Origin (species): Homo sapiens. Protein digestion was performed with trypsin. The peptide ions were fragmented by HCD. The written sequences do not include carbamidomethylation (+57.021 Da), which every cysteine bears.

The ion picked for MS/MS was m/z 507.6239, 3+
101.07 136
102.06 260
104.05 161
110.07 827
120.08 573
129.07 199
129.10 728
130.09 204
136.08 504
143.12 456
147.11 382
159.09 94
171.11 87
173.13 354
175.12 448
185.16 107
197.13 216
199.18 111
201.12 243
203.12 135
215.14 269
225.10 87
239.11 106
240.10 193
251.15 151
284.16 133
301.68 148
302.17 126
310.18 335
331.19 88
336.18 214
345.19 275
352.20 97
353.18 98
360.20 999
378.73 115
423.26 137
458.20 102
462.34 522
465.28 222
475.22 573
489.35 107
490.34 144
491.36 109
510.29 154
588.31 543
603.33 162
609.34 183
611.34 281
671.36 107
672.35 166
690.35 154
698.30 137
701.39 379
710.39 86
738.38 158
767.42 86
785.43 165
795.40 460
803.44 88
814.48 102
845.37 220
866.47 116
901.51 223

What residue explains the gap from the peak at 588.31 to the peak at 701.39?
Here the gap is 113.08, a match for leucine or isoleucine (L/I) with its residue mass of 113.08.

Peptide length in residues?
Residue count: 13.

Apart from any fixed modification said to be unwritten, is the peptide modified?
Nope.

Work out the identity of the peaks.
y3+ (360.20), imm(H) (110.07), y4+ (475.22), y5+ (588.31), y1+ (175.12), y6+ (701.39), b6-H2O++ (345.19), y8+ (901.51), b4-H2O+ (465.28), b2-NH3+ (240.10), b5-NH3+ (603.33), b6-NH3+ (690.35), b5-H2O++ (301.68), a1+ (101.07), b2-H2O+ (239.11), y4-NH3+ (458.20), y7+ (814.48), b3-NH3+ (353.18), b3-H2O+ (352.20), b7-NH3+ (803.44)

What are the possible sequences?
* QQILHSIIIDGQR, 0.99